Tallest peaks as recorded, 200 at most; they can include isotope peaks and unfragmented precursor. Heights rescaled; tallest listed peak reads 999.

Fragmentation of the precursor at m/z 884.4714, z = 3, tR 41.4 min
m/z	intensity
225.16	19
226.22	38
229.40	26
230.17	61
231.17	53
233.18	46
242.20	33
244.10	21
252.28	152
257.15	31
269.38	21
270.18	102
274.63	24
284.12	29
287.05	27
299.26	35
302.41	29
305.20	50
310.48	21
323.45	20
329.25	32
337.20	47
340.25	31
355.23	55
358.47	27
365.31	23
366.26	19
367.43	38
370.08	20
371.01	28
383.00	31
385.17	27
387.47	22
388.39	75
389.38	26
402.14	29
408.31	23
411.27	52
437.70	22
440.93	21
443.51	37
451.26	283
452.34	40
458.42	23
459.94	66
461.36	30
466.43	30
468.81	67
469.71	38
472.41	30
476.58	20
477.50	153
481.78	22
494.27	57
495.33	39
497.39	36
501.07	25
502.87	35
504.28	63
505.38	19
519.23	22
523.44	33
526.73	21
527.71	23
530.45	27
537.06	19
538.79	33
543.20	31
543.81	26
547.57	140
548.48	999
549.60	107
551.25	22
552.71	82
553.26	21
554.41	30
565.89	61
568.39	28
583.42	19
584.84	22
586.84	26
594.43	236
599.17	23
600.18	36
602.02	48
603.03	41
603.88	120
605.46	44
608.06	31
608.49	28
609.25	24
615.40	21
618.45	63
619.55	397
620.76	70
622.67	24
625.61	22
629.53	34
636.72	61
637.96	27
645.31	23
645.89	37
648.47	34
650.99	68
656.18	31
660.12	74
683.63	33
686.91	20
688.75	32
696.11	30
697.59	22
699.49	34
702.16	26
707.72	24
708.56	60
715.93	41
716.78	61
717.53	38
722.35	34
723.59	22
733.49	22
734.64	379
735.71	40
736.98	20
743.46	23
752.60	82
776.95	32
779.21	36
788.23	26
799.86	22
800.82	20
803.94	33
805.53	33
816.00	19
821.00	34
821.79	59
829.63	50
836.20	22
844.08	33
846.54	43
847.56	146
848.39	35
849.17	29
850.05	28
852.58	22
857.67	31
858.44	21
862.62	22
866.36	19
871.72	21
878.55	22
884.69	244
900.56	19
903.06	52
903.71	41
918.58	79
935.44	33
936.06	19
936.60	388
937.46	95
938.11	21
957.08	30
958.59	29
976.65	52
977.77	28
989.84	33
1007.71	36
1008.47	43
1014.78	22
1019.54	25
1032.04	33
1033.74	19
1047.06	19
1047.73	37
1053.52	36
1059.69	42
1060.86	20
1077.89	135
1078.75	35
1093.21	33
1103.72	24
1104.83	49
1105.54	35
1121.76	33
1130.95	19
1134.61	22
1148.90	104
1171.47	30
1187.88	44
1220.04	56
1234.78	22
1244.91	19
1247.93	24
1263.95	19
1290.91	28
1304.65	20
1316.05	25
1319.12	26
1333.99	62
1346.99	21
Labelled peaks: [(451.26, "y1 +K(+304.21)"), (548.48, "y2 +P"), (619.55, "y3 +A"), (734.64, "y4 +D"), (847.56, "y5 +I"), (976.65, "y6 +E"), (1077.89, "y7 +T"), (1148.90, "y8 +A"), (605.46, "b3 +GDK(+304.21)"), (936.60, "b6 +ESD"), (552.71, "b8++ +PA"), (752.60, "b12++"), (594.43, "b9-H2O++"), (452.34, "y1 isotope"), (549.60, "y2 isotope"), (735.71, "y4 isotope"), (848.39, "y5 isotope"), (937.46, "b6 isotope"), (977.77, "y6 isotope"), (1078.75, "y7 isotope")]
Candidate peptides:
1. GDK(+304.21)ESDPATINAATEIDAPK(+304.21)	99%
Modified residues: a TMTpro tag on K3 and a TMTpro tag on K20 | Formula: C101[13C]14H189N25[15N]4O41 | Calculated mass: 2650.3947 Da | Precursor mass error: -0.9 ppm

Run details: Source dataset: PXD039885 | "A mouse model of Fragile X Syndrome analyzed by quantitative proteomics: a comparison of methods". Source species: Mus musculus. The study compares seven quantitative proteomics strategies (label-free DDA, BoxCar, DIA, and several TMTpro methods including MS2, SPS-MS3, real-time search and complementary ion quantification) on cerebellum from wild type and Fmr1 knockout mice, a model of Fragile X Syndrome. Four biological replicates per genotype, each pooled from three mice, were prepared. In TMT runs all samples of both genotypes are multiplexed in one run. Experimental condition: material: cerebellum; tmt mix: wild type and Fmr1 knockout. Digestion: trypsin. Instrument = Orbitrap Eclipse; fragmentation = HCD. Fragments were measured at unit resolution, so match them within 0.5 m/z.